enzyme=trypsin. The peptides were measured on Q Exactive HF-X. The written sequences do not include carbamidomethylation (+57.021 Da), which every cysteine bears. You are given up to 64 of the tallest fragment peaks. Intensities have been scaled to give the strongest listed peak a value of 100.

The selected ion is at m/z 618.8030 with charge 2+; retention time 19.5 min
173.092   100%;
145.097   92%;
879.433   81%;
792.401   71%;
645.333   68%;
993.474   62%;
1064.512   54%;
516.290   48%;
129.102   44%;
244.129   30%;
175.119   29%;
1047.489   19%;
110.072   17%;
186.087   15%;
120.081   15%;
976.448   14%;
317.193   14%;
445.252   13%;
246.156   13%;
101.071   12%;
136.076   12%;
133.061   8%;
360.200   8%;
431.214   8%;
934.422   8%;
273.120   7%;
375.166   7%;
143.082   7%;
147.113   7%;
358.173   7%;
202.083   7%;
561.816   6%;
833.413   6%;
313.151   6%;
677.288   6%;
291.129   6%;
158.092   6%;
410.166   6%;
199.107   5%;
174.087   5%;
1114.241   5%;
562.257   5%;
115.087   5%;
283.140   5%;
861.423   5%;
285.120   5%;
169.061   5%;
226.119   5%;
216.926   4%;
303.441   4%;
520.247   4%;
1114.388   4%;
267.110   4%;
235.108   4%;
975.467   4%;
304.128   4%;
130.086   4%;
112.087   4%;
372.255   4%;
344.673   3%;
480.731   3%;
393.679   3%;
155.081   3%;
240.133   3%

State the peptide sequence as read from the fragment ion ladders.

For precursor m/z 618.8030 and charge 2+: neutral mass 1235.591 Da.

y series, C-terminal residue first, counted from water plus a proton (19.018):
y1 175.119: +156.101 = R
y2 246.156: +71.037 = A
y3 317.193: +71.037 = A
y4 445.252: +128.059 = Q
y5 516.290: +71.038 = A
y6 645.333: +129.043 = E
y7 792.401: +147.068 = F
y8 879.433: +87.032 = S
y9 993.474: +114.041 = N
y10 1064.512: +71.038 = A
Subtracting the last y ion from MH+: 172.09 = perhaps A + T (order unknown)

b series (read from the N-terminus; start 1.007, a proton):
b2 173.092: +172.085 = perhaps A + T (order unknown)
b3 244.129: +71.037 = A
b4 358.173: +114.044 = N

Sequence with mass gaps: (172.085 Da)ANSFEAQAAR.

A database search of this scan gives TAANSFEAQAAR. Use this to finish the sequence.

TA accounts for the 172.085 gap (calc. 172.085).
Calculated mass 1235.589 Da; observed 1235.591 Da.

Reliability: confident, 99%
Peak annotations: 101.071 (Q immonium) | 112.087 (R-NH3 immonium) | 115.087 (internal-AA-CO) | 120.081 (F immonium) | 143.082 (internal-AA) | 145.097 (a2) | 155.081 (b2-H2O) | 158.092 (y1-NH3) | 173.092 (b2) | 174.087 (internal-NS-CO) | 175.119 (y1) | 186.087 (internal-AN) | 202.083 (internal-NS) | 226.119 (b3-H2O) | 235.108 (internal-SF) | 244.129 (b3) | 246.156 (y2) | 273.120 (internal-ANS) | 317.193 (y3) | 358.173 (b4) | 431.214 (y8-H2O²⁺) | 445.252 (y4) | 516.290 (y5) | 645.333 (y6) | 792.401 (y7) | 861.423 (y8-H2O) | 879.433 (y8) | 975.467 (y9-H2O) | 976.448 (y9-NH3) | 993.474 (y9) | 1047.489 (y10-NH3) | 1064.512 (y10)